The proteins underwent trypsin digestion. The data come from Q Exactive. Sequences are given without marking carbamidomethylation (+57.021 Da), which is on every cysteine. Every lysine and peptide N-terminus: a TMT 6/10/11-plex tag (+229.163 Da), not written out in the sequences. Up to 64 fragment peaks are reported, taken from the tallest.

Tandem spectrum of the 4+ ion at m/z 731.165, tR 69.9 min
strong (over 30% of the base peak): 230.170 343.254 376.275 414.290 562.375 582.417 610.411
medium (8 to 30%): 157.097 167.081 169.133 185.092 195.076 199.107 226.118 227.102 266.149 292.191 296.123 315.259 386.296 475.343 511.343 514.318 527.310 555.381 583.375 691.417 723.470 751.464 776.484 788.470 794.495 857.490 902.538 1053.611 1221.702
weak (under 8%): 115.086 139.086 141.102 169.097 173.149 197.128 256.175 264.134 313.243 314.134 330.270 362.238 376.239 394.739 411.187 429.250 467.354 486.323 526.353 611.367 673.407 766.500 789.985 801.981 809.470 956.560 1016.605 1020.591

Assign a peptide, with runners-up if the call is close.
LAPVPSPEPQKPAPVS(ph)PESVK
Conf.: secure, 99%
Other candidates: none close

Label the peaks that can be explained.
141.102 AP-CO internal, 157.097 PS-CO internal, 167.081 PS-H2O internal, 169.097 AP internal, 169.133 PV-CO internal, 185.092 PS internal, 197.128 PV internal, 199.107 PE-CO internal, 226.118 PQ internal, 227.102 PE internal, 230.170 tag ion, 266.149 PAP internal, 296.123 SPE-H2O internal, 314.134 SPE internal, 315.259 a1, 343.254 b1, 376.275 y1, 386.296 a2, 394.739 y5^2, 411.187 PSPE internal, 414.290 b2, 429.250 y6-H3PO4^2, 475.343 y2, 486.323 QK internal, 511.343 b3, 526.353 KPA internal, 527.310 y8-H3PO4^2, 562.375 y3, 582.417 a4, 583.375 PQK internal, 610.411 b4, 673.407 y4-H2O, 691.417 y4, 751.464 PQKPA internal, 766.500 a6, 776.484 b6-H2O, 788.470 y5, 789.985 y11-H3PO4^2, 794.495 b6, 801.981 b11^2, 809.470 PEPQK internal, 857.490 y6-H3PO4, 902.538 y13-H3PO4^2, 956.560 y7-H3PO4, 1020.591 b8, 1053.611 y8-H3PO4, 1221.702 y10-H3PO4

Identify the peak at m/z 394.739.
Ion y5^2 is the peak at m/z 394.739: the last 5 residues (PESVK), charge 2+.

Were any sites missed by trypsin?
The peptide contains none.